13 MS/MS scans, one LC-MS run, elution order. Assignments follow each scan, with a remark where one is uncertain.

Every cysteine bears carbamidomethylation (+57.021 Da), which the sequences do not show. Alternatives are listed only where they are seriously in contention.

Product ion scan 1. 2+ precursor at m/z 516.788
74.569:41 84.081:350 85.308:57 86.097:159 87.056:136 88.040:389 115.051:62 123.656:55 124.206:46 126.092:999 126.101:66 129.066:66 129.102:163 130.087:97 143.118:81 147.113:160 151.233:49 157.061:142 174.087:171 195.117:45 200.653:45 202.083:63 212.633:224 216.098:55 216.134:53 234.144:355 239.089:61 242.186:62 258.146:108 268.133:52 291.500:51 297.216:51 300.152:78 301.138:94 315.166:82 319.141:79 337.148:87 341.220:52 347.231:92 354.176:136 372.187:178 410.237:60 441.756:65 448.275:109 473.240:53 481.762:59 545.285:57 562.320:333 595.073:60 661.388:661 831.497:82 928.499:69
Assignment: NSK(+42.01)VNTLSK
Estimated probability: 99%
Lower-ranked matches: none
Annotated peaks: 84.081 = Imm-K-NH3; 86.097 = Imm-L/I; 87.056 = a1; 126.092 = Imm-K(ac)-NH3; 129.102 = y1-H2O; 130.087 = y1-NH3; 143.118 = Imm-K(ac); 147.113 = y1; 174.087 = a2; 202.083 = b2; 216.098 = internal-NT; 216.134 = y2-H2O; 234.144 = y2; 258.146 = internal-SK(+42.01); 315.166 = internal-VNT; 347.231 = y3; 354.176 = b3-H2O; 372.187 = b3; 448.275 = y4; 545.285 = y5-NH3; 562.320 = y5; 661.388 = y6; 831.497 = y7

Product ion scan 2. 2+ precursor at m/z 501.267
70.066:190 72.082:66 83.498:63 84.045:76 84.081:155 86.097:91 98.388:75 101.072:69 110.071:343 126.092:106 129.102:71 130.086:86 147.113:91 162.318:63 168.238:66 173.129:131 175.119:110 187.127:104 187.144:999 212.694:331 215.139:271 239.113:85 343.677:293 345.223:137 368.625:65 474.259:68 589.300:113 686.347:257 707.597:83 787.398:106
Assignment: TITPDEK(+42.01)R
Estimated probability: 99%
Lower-ranked matches: none
Annotated peaks: 70.066 = Imm-P; 84.045 = Imm-E-H2O; 86.097 = Imm-L/I; 126.092 = Imm-K(ac)-NH3; 175.119 = y1; 187.144 = a2; 215.139 = b2; 343.677 = y5++; 345.223 = y2; 474.259 = y3; 589.300 = y4; 686.347 = y5; 787.398 = y6

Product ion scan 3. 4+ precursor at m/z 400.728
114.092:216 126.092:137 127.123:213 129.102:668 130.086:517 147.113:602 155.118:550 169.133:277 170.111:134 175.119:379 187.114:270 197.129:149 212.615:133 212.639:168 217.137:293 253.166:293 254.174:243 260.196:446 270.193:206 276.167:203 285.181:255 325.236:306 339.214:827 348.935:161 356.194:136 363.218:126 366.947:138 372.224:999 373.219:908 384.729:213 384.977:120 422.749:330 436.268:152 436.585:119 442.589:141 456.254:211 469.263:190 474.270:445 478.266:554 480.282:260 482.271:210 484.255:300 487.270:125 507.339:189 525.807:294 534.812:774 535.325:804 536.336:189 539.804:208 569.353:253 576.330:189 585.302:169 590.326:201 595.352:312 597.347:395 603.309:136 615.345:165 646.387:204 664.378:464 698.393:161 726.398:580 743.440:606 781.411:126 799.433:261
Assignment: DILADVVQKLPEEK with an M+3 precursor
Estimated probability: 55%
Lower-ranked matches: none
Annotated peaks: 129.102 = y1-H2O; 130.086 = y1-NH3; 147.113 = y1; 363.218 = y6-H2O++; 372.224 = y6++; 484.255 = y4-H2O; 535.325 = y9++; 615.345 = y5; 743.440 = y6

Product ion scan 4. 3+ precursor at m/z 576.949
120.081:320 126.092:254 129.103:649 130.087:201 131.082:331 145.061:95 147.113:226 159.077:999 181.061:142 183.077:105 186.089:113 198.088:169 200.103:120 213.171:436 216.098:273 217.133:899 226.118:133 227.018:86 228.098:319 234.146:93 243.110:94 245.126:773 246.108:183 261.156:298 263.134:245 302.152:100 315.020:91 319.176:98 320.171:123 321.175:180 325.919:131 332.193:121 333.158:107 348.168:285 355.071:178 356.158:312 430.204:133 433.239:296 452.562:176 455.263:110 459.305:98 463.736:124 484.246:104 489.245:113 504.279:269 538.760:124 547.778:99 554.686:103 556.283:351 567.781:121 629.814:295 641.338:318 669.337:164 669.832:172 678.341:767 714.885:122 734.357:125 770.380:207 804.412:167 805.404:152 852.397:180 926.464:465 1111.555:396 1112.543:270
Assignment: TGSQPFGQGVEHATANK
Estimated probability: 99%
Lower-ranked matches: none
Annotated peaks: 120.081 = Imm-F; 129.103 = y1-H2O; 130.087 = y1-NH3; 131.082 = y2++; 145.061 = internal-GS; 147.113 = y1; 159.077 = b2; 186.089 = internal-GQ; 198.088 = internal-SQ-H2O; 216.098 = internal-SQ; 226.118 = internal-QP; 228.098 = b3-H2O; 243.110 = internal-GQG; 246.108 = b3; 261.156 = y2; 302.152 = internal-PFG; 321.175 = y6++; 332.193 = y3; 333.158 = internal-FGQ; 356.158 = b4-H2O; 433.239 = y4; 463.736 = y9++; 504.279 = y5; 556.283 = y11++; 629.814 = y12++; 641.338 = y6; 669.337 = y13-H2O++; 669.832 = y13-NH3++; 678.341 = y13++; 770.380 = y7; 926.464 = y9; 1111.555 = y11

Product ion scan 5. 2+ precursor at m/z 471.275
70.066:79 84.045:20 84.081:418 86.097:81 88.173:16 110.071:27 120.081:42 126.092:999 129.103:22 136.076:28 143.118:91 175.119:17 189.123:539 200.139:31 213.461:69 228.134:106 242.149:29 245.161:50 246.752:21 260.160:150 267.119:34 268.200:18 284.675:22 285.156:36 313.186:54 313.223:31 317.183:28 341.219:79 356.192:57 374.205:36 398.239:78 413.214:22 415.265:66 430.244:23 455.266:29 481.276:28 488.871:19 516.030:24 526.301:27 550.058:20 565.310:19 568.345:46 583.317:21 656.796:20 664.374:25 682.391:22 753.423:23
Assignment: VAK(+42.01)GAVQGGL
Estimated probability: 45%
Lower-ranked matches: none
Annotated peaks: 84.045 = Imm-Q-NH3; 86.097 = Imm-L/I; 126.092 = Imm-K(ac)-NH3; 143.118 = a2; 189.123 = y2; 228.134 = y3-H2O; 284.675 = b6++; 285.156 = internal-VQG; 313.223 = a3; 341.219 = b3; 356.192 = y4-H2O; 374.205 = y4; 398.239 = b4; 568.345 = b6; 753.423 = b8

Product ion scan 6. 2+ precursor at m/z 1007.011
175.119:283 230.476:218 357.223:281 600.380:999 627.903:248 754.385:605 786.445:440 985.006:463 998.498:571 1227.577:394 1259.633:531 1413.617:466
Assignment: TVRPANDFNPDADAK(+42.01)ALR
Estimated probability: 90%
Lower-ranked matches: none
Annotated peaks: 175.119 = y1; 357.223 = b3; 600.380 = y5; 754.385 = b7; 786.445 = y7; 998.498 = p-NH3++; 1227.577 = b11; 1259.633 = y11

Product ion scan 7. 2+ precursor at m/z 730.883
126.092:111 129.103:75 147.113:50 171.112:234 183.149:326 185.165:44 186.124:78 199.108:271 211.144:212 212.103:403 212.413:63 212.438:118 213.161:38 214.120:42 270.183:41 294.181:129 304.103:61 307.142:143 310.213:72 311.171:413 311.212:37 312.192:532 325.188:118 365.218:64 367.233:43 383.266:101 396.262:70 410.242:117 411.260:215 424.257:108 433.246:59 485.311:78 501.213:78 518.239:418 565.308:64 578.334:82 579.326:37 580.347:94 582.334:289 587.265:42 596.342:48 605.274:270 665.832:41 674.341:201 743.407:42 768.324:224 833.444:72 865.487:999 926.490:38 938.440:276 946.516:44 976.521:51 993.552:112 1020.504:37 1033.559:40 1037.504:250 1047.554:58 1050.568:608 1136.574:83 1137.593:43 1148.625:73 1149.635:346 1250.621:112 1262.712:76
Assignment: IPNVVK(+42.01)YSPNCK
Estimated probability: 99%
Lower-ranked matches: none
Annotated peaks: 126.092 = Imm-K(ac)-NH3; 129.103 = y1-H2O; 147.113 = y1; 183.149 = a2; 211.144 = b2; 307.142 = y2; 311.171 = internal-PNV; 325.188 = b3; 396.262 = a4; 410.242 = internal-PNVV; 424.257 = b4; 433.246 = internal-VK(+42.01)Y; 501.213 = y4-NH3; 518.239 = y4; 580.347 = internal-PNVVK(+42.01); 587.265 = y5-H2O; 605.274 = y5; 665.832 = y11-NH3++; 674.341 = y11++; 743.407 = internal-PNVVK(+42.01)Y; 768.324 = y6; 926.490 = b8-NH3; 938.440 = y7; 1037.504 = y8; 1136.574 = y9; 1137.593 = b10-NH3; 1250.621 = y10

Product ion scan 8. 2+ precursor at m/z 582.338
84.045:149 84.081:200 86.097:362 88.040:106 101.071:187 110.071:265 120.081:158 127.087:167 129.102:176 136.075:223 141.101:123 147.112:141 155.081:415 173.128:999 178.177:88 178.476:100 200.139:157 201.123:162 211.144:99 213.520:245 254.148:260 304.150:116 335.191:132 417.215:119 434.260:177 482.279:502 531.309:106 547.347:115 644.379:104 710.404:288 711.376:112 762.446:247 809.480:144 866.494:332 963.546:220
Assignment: TVPGVYIVSTK
Estimated probability: 99%
Lower-ranked matches: none
Annotated peaks: 84.081 = Imm-K-NH3; 86.097 = Imm-L/I; 127.087 = internal-PG-CO; 129.102 = y1-H2O; 136.075 = Imm-Y; 147.112 = y1; 155.081 = internal-PG; 173.128 = a2; 201.123 = b2; 254.148 = internal-VPG; 335.191 = y3; 417.215 = internal-PGVY; 434.260 = y4; 482.279 = y9++; 547.347 = y5; 710.404 = y6; 809.480 = y7; 866.494 = y8; 963.546 = y9

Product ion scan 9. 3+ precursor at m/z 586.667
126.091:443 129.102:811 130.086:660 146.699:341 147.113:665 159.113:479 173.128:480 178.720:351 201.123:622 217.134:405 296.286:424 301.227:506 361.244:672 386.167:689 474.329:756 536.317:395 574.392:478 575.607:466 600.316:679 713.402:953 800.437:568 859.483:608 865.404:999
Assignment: KPNM(+15.99)IISVNGDVITIK
Estimated probability: 90%
Lower-ranked matches: none
Annotated peaks: 129.102 = y1-H2O; 130.086 = y1-NH3; 147.113 = y1; 173.128 = internal-IS-CO; 201.123 = internal-IS; 361.244 = y3; 386.167 = internal-VNGD; 474.329 = y4; 536.317 = b5-CH4SO; 600.316 = b5; 713.402 = b6; 800.437 = b7; 859.483 = y8

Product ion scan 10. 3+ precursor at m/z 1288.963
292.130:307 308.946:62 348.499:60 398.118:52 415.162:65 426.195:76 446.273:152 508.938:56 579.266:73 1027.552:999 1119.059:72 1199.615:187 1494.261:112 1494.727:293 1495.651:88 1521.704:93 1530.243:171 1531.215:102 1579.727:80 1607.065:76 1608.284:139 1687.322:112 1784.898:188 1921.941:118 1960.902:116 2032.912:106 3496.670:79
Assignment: SLYQSAGVAPESFEYIEAHGTGTK(+43.01)VGDPQELNGITR
Estimated probability: 30%
Lower-ranked matches: none
Annotated peaks: 292.130 = internal-YQ; 446.273 = y4; 1027.552 = y9; 1199.615 = y11; 1494.727 = y27++; 1530.243 = y28++; 1608.284 = y30++; 1687.322 = y32++

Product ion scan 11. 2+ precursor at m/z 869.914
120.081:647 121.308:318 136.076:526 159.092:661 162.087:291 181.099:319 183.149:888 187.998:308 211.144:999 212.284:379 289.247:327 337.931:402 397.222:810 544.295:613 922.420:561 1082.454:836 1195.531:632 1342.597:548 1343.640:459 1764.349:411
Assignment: PLWFICSGMGTQWR
Estimated probability: 90%
Lower-ranked matches: none
Annotated peaks: 120.081 = Imm-F; 159.092 = Imm-W; 183.149 = a2; 211.144 = b2; 397.222 = b3; 544.295 = b4; 922.420 = y8; 1082.454 = y9; 1195.531 = y10; 1342.597 = y11

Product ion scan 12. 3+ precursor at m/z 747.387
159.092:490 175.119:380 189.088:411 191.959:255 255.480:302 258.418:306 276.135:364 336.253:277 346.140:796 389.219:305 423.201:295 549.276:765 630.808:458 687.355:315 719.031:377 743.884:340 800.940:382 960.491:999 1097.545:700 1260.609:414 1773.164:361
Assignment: SAGSRTSSSVSSTSATINGGLRR with an M+1 precursor
Estimated probability: 30%
Lower-ranked matches: none
Annotated peaks: 175.119 = y1; 960.491 = y19-NH3++

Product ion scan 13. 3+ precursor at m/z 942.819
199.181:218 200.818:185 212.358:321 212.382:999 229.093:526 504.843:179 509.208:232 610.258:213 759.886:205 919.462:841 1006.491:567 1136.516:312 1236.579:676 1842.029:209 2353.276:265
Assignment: LLAAGVVSAMVCM(+15.99)VK(+42.01)TESPVLTSSCR with an M+2 precursor
Estimated probability: 30%
Lower-ranked matches: LLAAGVVSAM(+15.99)VCMVK(+42.01)TESPVLTSSCR with an M+2 precursor, probability 30%
Positional isomers that this scan does not fully resolve.
Annotated peaks (best match): 199.181 = a2; 509.208 = y4; 610.258 = y5; 919.462 = y8; 1006.491 = y9; 1236.579 = y11

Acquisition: Material from Homo sapiens was analysed. Urea lysis, reduction/alkylation, tryptic digestion, acetyl-lysine peptide immunoaffinity enrichment (PTMScan); label-free nanoLC C18 170 min gradient, Q Exactive HF positive-mode DDA top 10. The proteins underwent trypsin digestion. The mass spectrometer used for acquisition was Q Exactive HF.